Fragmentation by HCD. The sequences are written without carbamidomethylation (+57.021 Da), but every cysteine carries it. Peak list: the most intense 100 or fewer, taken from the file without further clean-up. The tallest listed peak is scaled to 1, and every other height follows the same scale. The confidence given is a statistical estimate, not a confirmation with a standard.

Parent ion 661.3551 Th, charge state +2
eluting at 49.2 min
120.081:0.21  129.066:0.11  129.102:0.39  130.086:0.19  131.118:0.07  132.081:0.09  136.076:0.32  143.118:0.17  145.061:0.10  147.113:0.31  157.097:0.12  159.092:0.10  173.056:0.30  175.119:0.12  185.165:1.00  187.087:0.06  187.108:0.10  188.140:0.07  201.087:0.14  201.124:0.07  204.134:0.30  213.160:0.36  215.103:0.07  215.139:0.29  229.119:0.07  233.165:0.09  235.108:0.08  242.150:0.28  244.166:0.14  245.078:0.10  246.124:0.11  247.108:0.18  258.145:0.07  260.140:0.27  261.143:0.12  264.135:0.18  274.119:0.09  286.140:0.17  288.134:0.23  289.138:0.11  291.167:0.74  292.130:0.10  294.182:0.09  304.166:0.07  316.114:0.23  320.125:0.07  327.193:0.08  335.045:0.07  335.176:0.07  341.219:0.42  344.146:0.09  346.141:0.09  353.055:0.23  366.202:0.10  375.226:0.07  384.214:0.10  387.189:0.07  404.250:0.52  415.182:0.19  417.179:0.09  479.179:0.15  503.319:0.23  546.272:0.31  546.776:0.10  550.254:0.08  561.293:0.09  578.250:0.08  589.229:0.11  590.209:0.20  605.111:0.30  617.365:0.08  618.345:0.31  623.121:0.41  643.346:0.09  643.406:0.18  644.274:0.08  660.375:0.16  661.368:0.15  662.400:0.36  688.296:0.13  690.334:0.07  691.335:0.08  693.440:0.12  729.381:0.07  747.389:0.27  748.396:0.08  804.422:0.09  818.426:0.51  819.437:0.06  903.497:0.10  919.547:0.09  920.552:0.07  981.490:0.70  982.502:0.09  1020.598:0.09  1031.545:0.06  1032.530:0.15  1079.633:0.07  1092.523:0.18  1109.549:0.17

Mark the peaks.
ion	m/z
y1 +K	147.113
y2 +G	204.134
y3 +S	291.167
y4 +L	404.250
y5 +V	503.319
y6 +D	618.345
y7 +E	747.389
y8 +A	818.426
y9 +Y	981.490
y10 +Q	1109.549
b2 +VL	213.160
b3 +Q	341.219
b9	1031.545
y1-H2O	129.102
y1-NH3	130.086
y2-NH3	187.108
y7-H2O	729.381
y10-NH3	1092.523
y10-H2O++	546.272
a2	185.165
int(SG)	145.061
int(AE)	201.087
int(LS)	201.124
int(DV)	215.103
int(YA)	235.108
int(LQ)	242.150
int(ED)	245.078
int(LSG)	258.145
int(QY-CO)	264.135
int(QY)	292.130
int(AED)	316.114
int(EDV)	344.146
int(AEDV)	415.182
int(YAED)	479.179
Imm-Y	136.076
y10-H2O++ isotope	546.776
y7 isotope	748.396
y8 isotope	819.437

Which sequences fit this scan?
1) VLQYAEDVLSGK	almost certain